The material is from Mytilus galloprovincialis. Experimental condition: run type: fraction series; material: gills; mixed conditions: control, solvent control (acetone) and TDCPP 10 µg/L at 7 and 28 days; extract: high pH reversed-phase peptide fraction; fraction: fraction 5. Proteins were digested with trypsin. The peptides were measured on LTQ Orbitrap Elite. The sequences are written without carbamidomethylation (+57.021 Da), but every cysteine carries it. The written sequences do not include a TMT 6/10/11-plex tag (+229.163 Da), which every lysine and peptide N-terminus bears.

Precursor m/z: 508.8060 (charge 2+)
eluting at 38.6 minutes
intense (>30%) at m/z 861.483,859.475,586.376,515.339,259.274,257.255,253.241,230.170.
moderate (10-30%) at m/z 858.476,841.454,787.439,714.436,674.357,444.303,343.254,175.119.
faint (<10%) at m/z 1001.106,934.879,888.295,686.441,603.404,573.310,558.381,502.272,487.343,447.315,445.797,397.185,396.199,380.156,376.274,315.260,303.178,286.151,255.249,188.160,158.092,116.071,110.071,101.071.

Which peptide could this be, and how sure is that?
LTAAQQR
Match confidence: almost certain, 99%

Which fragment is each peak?
y1	175.119
y2	303.178
y4	502.272
y5	573.310
y6	674.357
b1	343.254
b2	444.303
b3	515.339
b4	586.376
b5	714.436
y1-NH3	158.092
y2-NH3	286.151
a1	315.260
a3	487.343
a4	558.381
a5	686.441
immonium Q	101.071
whole tag	230.170